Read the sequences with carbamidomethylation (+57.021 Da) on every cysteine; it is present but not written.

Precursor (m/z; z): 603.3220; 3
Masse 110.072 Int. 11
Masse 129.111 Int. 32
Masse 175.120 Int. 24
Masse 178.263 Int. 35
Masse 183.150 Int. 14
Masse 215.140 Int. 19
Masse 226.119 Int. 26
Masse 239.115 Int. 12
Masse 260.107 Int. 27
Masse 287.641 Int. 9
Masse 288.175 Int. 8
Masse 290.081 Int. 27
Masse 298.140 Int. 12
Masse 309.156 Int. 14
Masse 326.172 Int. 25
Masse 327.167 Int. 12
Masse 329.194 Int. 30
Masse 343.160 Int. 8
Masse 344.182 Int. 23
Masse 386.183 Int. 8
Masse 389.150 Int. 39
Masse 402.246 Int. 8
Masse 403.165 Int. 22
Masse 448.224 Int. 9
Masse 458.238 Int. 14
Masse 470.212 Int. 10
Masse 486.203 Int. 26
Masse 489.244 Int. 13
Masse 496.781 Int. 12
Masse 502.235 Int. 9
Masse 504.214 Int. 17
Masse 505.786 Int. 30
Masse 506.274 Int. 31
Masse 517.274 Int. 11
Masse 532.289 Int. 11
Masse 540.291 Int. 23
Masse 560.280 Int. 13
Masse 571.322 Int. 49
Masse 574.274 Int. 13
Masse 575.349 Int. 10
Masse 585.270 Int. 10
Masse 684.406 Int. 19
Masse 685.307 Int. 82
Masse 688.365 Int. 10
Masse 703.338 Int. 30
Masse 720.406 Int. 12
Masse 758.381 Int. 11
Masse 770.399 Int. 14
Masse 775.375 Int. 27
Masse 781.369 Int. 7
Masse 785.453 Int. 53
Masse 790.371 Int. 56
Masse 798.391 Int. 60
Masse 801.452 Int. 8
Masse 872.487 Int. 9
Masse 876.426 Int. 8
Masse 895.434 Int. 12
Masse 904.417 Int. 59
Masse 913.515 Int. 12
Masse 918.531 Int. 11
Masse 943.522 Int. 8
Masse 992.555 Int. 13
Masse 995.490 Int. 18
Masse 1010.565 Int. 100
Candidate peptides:
1) THFGNQIPQTIIEPGR, 99%
Modified residues: none; Mass error: +3.6 ppm; Explained intensity: 46%; Bonds covered: 11 of 15; Protein: ornithine decarboxylase (RHE_CH03629, Q2K452); Position in protein: 370-385; Taxon: Rhizobium etli; Order taken from the database: T1-H2, G4-Q6, P14-G15
Explained peaks:
175.120: y1+
329.194: y3+
458.238: y4+
571.322: y5+
684.406: y6+
785.453: y7+
913.515: y8+
1010.565: y9+
505.786: y9++
239.115: b2+
386.183: b3+
685.307: b6+
343.160: b6++
798.391: b7+
448.224: b8++
992.555: y9-H2O+
496.781: y9-H2O++
781.369: b7-NH3+
770.399: a7+
215.140: TI internal
226.119: PQ internal
309.156: PQT-H2O internal
327.167: PQT internal
110.072: imm(H)
Probably co-isolated: RFDIAGDELSGEDQVR (3+), giving y3+ 402.246, y4+ 517.274, b4+ 532.289, y6+ 703.338, b7+ 775.375, y7+ 790.371, b8+ 904.417

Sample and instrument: Sample organism: Rhizobium etli CFN 42. Conditions of this sample: strain: CFN42; material: free-living cells; setting: free-living culture; time: 6 h growth; medium: minimal medium with ammonium chloride and succinate. Protease used: trypsin. Spectra were recorded on LTQ using HCD fragmentation.